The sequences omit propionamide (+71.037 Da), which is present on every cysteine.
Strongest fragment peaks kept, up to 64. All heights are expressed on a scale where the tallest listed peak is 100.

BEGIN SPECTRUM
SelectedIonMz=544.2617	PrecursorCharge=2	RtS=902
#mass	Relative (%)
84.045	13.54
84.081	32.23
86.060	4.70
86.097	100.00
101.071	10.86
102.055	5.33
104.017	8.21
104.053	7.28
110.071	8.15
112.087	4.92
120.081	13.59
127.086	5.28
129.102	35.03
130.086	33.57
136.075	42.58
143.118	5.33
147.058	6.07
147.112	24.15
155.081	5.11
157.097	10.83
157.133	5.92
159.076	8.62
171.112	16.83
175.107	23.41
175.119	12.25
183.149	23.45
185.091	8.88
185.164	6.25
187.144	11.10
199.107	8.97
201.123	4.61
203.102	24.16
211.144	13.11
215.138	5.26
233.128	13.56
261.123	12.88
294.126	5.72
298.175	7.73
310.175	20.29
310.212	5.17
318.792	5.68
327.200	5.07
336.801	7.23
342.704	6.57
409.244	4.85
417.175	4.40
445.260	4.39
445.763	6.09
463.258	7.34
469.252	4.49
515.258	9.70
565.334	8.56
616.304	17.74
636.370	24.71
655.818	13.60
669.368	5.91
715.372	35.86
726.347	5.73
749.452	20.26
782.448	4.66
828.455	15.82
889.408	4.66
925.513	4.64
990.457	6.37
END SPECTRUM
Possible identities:
* PTYCLEYK (99%)
Modifications: only the fixed ones; Molecular formula: C50H74N10O15S; Monoisotopic mass: 1086.5056 Da; Precursor mass error: +3.0 ppm
Assignments: 147.112 y1, 310.175 y2, 726.347 y5, 889.408 y6, 990.457 y7, 199.107 b2, 129.102 y1-18, 130.086 y1-17, 171.112 a2, 84.045 immonium E-18, 84.081 immonium K-17, 86.097 immonium L/I, 102.055 immonium E, 136.075 immonium Y

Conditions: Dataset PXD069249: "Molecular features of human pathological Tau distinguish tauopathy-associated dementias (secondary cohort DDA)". Sample source (organism): Homo sapiens. Recorded for this sample: material: brain tissue, Brodmann area 39; extract: sarkosyl-insoluble fraction; clinical group: progressive supranuclear palsy. Cleaved with trypsin. Instrument: Q Exactive HF, HCD.